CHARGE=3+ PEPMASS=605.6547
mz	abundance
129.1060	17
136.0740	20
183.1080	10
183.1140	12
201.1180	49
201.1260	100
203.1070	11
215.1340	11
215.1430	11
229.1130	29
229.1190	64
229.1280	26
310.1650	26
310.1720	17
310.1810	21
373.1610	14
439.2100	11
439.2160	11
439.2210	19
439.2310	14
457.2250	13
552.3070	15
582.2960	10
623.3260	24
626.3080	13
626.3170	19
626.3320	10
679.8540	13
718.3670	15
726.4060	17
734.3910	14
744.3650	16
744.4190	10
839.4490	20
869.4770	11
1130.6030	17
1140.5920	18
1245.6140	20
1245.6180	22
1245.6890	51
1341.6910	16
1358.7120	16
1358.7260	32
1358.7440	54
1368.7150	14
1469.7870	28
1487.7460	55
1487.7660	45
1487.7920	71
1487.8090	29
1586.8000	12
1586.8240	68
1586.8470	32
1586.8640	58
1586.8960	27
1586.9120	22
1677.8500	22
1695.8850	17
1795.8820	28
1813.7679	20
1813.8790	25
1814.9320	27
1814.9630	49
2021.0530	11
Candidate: EVVEIDGKQVQQKDVT
How sure: 0.90
Alternatives: none in contention
Elemental formula: C77H131N21O29; Monoisotopic mass: 1813.9422 Da; Backbone bonds with an ion: 7 of 15; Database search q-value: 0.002; Source protein: Glycoprotein integral membrane protein 1 (GINM1, Q9NU53); Residues: 135-150; Neutral mass: 1813.942 Da; Stretches of unproven order: E1-V2, G7-V10, Q11-V15
Matched peaks: 718.3670 (y6), 1130.6030 (y10), 1245.6180 (y11), 623.3260 (y11^2), 1358.7260 (y12), 679.8540 (y12^2), 1487.7660 (y13), 744.3650 (y13^2), 1586.8470 (y14), 229.1190 (b2), 457.2250 (b4), 1695.8850 (b15), 1341.6910 (y12-NH3), 1469.7870 (y13-H2O), 310.1720 (b3-H2O), 439.2210 (b4-H2O), 552.3070 (b5-H2O), 1677.8500 (b15-H2O), 839.4490 (b15-H2O^2), 201.1260 (a2), 1814.9320 (precursor)

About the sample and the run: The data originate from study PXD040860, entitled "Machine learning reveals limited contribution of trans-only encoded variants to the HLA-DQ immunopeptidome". Sample: Homo sapiens. Conditions of this sample: run type: fraction series; strain: IHW09023; material: HLA-homozygous B lymphoblastoid cells; medium: RPMI with 15% fetal bovine serum and sodium pyruvate; extract: HLA-DQ-bound peptides (SPVL3 antibody affinity eluate); fraction: RP-HPLC fraction 18. No protease step here; the peptides were measured undigested. Mass spectrometer used: TripleTOF 5600.